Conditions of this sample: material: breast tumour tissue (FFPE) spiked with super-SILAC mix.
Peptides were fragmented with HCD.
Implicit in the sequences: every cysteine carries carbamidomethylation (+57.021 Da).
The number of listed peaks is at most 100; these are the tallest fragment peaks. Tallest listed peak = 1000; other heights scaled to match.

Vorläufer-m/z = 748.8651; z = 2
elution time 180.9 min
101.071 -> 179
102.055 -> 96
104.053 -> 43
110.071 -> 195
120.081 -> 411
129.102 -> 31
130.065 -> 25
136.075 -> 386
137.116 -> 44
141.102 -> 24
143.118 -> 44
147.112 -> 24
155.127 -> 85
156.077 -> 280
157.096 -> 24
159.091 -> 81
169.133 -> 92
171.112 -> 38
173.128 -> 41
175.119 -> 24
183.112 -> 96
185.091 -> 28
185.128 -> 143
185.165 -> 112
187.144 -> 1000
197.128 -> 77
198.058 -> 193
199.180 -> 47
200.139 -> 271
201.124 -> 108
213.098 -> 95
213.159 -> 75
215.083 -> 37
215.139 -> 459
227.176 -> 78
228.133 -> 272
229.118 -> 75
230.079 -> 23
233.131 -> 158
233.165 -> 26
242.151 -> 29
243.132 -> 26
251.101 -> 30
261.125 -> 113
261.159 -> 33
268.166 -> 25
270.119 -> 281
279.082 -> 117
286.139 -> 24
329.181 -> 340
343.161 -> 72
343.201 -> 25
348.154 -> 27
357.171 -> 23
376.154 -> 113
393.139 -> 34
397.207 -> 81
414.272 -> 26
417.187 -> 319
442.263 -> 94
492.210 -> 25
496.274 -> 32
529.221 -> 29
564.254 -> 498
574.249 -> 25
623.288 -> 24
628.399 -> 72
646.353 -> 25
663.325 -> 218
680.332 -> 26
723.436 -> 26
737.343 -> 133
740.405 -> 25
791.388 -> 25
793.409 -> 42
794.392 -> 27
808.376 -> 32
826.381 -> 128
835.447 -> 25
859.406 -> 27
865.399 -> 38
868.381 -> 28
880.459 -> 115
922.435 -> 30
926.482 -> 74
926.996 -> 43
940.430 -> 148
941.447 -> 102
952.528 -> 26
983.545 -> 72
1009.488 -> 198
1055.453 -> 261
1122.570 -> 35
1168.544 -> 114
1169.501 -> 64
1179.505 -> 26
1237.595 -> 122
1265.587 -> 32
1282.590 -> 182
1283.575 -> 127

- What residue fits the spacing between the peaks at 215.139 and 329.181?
  A difference of 114.042 is observed; it matches asparagine (N), residue mass 114.043.

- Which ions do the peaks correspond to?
  156.077 = y1, 213.098 = y2, 270.119 = y3, 417.187 = y4, 564.254 = y5, 663.325 = y6, 826.381 = y7, 940.430 = y8, 1055.453 = y9, 1168.544 = y10, 1282.590 = y11, 215.139 = b2, 329.181 = b3, 442.263 = b4, 197.128 = b2-18, 187.144 = a2, 414.272 = a4, 200.139 = int. LN-28, 201.124 = int. LD-28, 228.133 = int. LN, 229.118 = int. LD, 343.161 = int. NLD, 393.139 = int. DNY, 492.210 = int. DNYV, 110.071 = immonium H, 120.081 = immonium F, 136.075 = immonium Y

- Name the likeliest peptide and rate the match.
  TLNLDNYVFFGGH (prob. 99%)